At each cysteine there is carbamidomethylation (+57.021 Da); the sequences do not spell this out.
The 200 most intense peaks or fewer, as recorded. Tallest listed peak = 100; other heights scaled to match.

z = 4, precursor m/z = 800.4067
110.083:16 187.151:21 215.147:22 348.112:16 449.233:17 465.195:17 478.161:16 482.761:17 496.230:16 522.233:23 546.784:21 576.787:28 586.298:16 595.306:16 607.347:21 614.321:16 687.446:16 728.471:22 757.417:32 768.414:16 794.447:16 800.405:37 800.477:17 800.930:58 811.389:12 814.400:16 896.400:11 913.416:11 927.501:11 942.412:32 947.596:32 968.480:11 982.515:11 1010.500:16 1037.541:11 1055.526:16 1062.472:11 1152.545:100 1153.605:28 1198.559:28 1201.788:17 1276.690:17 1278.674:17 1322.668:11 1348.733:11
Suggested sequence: TIIIDNSPQAFAYQLSNGIPIESWFMDK
Confidence in the match: weak, 60%
Neutral mass: 3197.598 Da
Fragment matches:
y_4-H2O	522.233
y_9^2+	576.787
b_7	757.417
p^4+	800.405
y_7	942.412
b_9	982.515
y_9	1152.545
y_11	1322.668

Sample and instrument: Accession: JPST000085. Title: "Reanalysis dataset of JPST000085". Species: Homo sapiens. Deep single-shot proteome profiling of a human induced pluripotent stem cell line using a two-meter monolithic silica C18 capillary column without prefractionation. There are no experimental groups; runs appear to be repeated analyses of three samples. The sample: strain: 585A1 induced pluripotent stem cell line; material: cells. Enzyme used for proteolysis: trypsin. The peptides were measured on TripleTOF 5600.